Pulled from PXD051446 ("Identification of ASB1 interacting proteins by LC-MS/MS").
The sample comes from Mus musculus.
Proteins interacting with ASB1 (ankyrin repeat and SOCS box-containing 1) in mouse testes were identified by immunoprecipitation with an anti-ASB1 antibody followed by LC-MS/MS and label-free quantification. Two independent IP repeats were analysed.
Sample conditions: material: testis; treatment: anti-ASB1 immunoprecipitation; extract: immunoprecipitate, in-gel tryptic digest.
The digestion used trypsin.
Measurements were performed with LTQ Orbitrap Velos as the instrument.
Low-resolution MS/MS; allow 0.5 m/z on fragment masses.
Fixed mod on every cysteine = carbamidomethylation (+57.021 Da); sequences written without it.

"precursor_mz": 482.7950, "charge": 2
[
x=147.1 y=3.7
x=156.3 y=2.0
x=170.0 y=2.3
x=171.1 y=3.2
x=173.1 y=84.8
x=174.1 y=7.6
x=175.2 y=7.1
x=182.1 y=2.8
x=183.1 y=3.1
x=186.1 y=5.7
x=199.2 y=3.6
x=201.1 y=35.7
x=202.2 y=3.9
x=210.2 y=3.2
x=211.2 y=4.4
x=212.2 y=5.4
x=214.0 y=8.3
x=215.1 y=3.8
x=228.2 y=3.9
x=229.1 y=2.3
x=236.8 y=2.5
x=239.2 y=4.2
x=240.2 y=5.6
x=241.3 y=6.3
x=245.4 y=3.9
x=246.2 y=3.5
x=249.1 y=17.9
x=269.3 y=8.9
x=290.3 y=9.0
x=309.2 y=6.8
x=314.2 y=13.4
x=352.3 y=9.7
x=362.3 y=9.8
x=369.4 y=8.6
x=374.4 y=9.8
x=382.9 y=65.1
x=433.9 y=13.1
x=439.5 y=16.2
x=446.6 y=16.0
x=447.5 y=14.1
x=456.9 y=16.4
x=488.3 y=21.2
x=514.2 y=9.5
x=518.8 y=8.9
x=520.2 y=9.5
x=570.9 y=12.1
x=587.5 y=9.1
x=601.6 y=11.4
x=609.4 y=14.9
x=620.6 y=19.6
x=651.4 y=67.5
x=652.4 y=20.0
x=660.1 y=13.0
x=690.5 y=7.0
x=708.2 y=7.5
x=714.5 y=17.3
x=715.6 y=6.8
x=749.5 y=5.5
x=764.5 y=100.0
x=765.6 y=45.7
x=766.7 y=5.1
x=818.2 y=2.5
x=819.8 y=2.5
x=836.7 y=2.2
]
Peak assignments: 147.1 = y1 | 374.4 = y3 | 488.3 = y4 | 651.4 = y5 | 764.5 = y6 | 382.9 = y6++ | 439.5 = y7++ | 201.1 = b2 | 314.2 = b3 | 690.5 = b6 | 183.1 = b2-H2O | 173.1 = a2 | 652.4 = y5 iso1 | 765.6 = y6 iso1
Match: SLLYNVKK
Assignment confidence: secure, 99%
PTMs: none | Elemental formula: C45H77N11O12 | Calculated mass: 963.5753 Da | Precursor error: +0.1 ppm | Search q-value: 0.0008 | Protein match: Centrosomal protein of 72 kDa (Cep72, Q9D3R3) | Residues: 531-538 | Measured neutral mass: 963.575 Da | Residues whose order the peaks leave open: none